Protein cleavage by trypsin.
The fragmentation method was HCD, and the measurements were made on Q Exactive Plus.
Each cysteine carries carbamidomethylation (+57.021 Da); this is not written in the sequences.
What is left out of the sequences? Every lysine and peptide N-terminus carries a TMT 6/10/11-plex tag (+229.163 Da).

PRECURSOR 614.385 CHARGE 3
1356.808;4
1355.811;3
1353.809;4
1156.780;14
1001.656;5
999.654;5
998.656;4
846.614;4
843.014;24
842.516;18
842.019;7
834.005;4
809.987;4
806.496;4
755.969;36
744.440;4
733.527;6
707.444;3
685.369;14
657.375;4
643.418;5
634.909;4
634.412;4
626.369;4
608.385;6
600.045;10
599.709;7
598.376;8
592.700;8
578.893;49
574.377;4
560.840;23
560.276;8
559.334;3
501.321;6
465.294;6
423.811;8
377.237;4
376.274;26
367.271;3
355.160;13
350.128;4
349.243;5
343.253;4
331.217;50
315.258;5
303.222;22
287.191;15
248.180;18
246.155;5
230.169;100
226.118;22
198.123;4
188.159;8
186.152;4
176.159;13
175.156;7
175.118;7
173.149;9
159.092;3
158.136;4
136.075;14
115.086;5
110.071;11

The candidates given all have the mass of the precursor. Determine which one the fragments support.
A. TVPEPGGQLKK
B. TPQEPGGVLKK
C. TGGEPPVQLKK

B - TPQEPGGVLKK. Series b and y, matched ions: 7 for A, 12 for B and 7 for C.

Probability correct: 99%
Ions assigned:
m/z 376.274: y1
m/z 733.527: y2
m/z 367.271: y2^2
m/z 846.614: y3
m/z 423.811: y3^2
m/z 1156.780: y7
m/z 578.893: y7^2
m/z 643.418: y8^2
m/z 707.444: y9^2
m/z 755.969: y10^2
m/z 331.217: b1
m/z 685.369: b4
m/z 634.412: y8-H2O^2
m/z 303.222: a1
m/z 657.375: a4
m/z 608.385: parent-H2O^3
m/z 355.160: int. PQE
m/z 230.169: cleaved tag
m/z 634.909: y8-H2O^2 M+1